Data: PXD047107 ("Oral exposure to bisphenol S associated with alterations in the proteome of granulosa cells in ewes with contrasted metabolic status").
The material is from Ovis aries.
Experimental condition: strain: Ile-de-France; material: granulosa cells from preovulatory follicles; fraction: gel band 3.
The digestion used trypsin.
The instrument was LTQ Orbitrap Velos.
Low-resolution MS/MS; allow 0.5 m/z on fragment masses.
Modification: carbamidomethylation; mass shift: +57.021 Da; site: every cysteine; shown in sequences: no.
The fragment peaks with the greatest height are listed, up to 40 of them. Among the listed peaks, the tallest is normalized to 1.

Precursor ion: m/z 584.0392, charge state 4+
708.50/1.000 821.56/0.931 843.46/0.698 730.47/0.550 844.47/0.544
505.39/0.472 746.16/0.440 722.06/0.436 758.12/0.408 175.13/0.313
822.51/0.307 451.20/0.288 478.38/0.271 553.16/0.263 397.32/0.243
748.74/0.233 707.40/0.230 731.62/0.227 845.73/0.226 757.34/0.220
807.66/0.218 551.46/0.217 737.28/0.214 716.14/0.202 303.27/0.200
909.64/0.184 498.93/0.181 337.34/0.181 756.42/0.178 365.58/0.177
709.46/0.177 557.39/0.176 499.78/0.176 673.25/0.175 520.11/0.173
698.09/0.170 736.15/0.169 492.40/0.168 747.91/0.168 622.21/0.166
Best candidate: AVGHLDDLPGTLSDLSDLHAHK with a sodium ion in place of a proton (+21.982 Da); the site is not settled
Reliability: low, 40%
Lower-ranked matches: n/a
Assigned peaks:
* 492.40 = y4
* 303.27 = y5²⁺
* 746.16 = y14²⁺
* 722.06 = y20³⁺
* 478.38 = b5
* 730.47 = b7
* 843.46 = b8
* 707.40 = b14²⁺
* 337.34 = y3-H2O or a4
* 807.66 = y7 or b16²⁺
* 731.62 = b7 iso1